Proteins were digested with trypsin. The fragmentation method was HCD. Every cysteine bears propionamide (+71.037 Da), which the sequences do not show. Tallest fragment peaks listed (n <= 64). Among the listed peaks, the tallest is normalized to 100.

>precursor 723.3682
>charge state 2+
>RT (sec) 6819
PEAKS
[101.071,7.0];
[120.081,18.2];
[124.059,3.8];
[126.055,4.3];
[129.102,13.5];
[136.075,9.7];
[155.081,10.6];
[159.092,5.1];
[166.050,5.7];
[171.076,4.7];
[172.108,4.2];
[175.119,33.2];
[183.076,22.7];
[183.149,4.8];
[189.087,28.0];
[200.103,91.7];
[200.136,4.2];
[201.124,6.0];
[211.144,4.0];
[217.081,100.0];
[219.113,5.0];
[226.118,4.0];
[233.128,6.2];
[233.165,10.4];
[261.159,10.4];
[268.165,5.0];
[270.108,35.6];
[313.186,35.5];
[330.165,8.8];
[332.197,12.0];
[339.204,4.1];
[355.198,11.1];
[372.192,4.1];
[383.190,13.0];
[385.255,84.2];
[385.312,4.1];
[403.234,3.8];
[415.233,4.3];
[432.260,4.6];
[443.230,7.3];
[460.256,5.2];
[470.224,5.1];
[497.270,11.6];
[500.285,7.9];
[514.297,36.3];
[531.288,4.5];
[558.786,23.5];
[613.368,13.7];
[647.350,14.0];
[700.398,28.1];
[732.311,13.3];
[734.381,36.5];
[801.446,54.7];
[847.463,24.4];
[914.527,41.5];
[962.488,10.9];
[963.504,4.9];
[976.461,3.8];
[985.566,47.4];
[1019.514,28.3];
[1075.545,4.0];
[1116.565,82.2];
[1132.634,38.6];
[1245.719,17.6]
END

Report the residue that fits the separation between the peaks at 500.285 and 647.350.
Gap: 147.065 | Match: phenylalanine (F) | Residue mass: 147.068

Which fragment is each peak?
175.119 y(1), 385.255 y(3), 500.285 y(4), 647.350 y(5), 734.381 y(6), 847.463 y(7), 962.488 y(8), 1019.514 y(9), 1116.565 y(10), 558.786 y(10)^2, 217.081 b(2), 330.165 b(3), 415.233 y(7)-H2O^2, 189.087 a(2), 155.081 internal PG, 183.149 internal LP-CO, 201.124 internal LS, 211.144 internal LP, 268.165 internal LPG, 270.108 internal PGD, 383.190 internal LPGD, 470.224 internal PGDLS, 120.081 F immonium

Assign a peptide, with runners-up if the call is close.
SELPGDLSFDPLR, probability 0.99

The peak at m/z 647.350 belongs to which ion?
Ion: y(5). m/z: 647.350. Corresponds to the last 5 residues (FDPLR), charge 1+.

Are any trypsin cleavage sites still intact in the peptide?
Zero.